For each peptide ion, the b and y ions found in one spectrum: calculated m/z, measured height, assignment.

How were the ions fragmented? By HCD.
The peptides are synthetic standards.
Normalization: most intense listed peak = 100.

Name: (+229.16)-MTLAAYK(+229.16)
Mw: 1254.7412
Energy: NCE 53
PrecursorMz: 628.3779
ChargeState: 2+
ions:
  - [361.2107, 100, "b1"]
  - [376.2757, 41, "y1"]
  - [462.2584, 97, "b2"]
  - [539.3391, 21, "y2"]
  - [575.3424, 50, "b3"]
  - [610.3762, 12, "y3"]
  - [646.3796, 34, "b4"]
  - [681.4133, 7, "y4"]
  - [717.4167, 6, "b5"]
  - [794.4974, 2, "y5"]

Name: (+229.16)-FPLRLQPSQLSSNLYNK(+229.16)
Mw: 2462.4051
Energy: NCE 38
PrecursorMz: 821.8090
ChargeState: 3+
ions:
  - [372.2419, 16, "b4++"]
  - [376.2757, 100, "y1"]
  - [377.2386, 73, "b1"]
  - [474.2914, 9, "b2"]
  - [490.3187, 66, "y2"]
  - [492.8132, 9, "b6++"]
  - [584.8557, 10, "b8++"]
  - [587.3754, 11, "b3"]
  - [648.8849, 34, "b9++"]
  - [653.3820, 56, "y3"]
  - [705.4269, 16, "b10++"]
  - [743.4766, 8, "b4"]
  - [748.9430, 15, "b11++"]
  - [766.4661, 22, "y4"]
  - [792.4590, 15, "b12++"]
  - [849.4805, 38, "b13++"]
  - [856.5606, 10, "b5"]
  - [880.5090, 12, "y5"]
  - [906.0225, 5, "b14++"]
  - [984.6192, 17, "b6"]
  - [1044.0941, 14, "y16++"]
  - [1054.5730, 24, "y7"]
  - [1167.6571, 9, "y8"]
  - [1168.7040, 12, "b8"]
  - [1295.7157, 5, "y9"]
  - [1296.7626, 9, "b9"]
  - [1479.8004, 8, "y11"]
  - [1697.9536, 4, "b13"]

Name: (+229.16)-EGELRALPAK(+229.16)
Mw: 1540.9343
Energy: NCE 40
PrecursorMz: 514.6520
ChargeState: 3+
ions:
  - [272.6864, 17, "y3++"]
  - [359.2128, 13, "b1"]
  - [376.2757, 34, "y1"]
  - [407.7346, 30, "b5++"]
  - [416.2343, 9, "b2"]
  - [442.7976, 2, "y6++"]
  - [443.2532, 7, "b6++"]
  - [447.3128, 27, "y2"]
  - [499.3396, 47, "y7++"]
  - [544.3656, 100, "y3"]
  - [545.2769, 60, "b3"]
  - [548.3217, 3, "b8++"]
  - [583.8402, 3, "b9++"]
  - [592.3716, 21, "y9++"]
  - [657.4497, 10, "y4"]
  - [658.3609, 14, "b4"]
  - [728.4868, 13, "y5"]
  - [814.4620, 2, "b5"]
  - [885.4991, 2, "b6"]
  - [998.5832, 2, "b7"]
  - [1166.6731, 1, "b9"]

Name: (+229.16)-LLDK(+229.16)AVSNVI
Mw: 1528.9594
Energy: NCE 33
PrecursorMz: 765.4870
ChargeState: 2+
ions:
  - [231.1703, 8, "y2"]
  - [343.2543, 22, "b1"]
  - [345.2133, 1, "y3"]
  - [432.2453, 1, "y4"]
  - [456.3383, 10, "b2"]
  - [500.3338, 23, "b5++"]
  - [549.8680, 55, "b6++"]
  - [571.3653, 36, "b3"]
  - [593.3840, 27, "b7++"]
  - [650.4055, 100, "b8++"]
  - [699.9397, 86, "b9++"]
  - [928.6232, 2, "b4"]
  - [959.6087, 21, "y7"]
  - [999.6603, 4, "b5"]
  - [1074.6356, 6, "y8"]
  - [1098.7288, 5, "b6"]
  - [1185.7607, 3, "b7"]
  - [1187.7197, 10, "y9"]

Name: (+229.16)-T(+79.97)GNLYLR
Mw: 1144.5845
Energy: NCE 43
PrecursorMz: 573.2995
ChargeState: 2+
ions:
  - [175.1190, 100, "y1"]
  - [288.2030, 13, "y2"]
  - [411.1842, 5, "b1"]
  - [451.2664, 15, "y3"]
  - [564.3504, 9, "y4"]
  - [582.2486, 17, "b3"]
  - [678.3933, 5, "y5"]
  - [695.3327, 12, "b4"]
  - [735.4148, 20, "y6"]
  - [858.3960, 3, "b5"]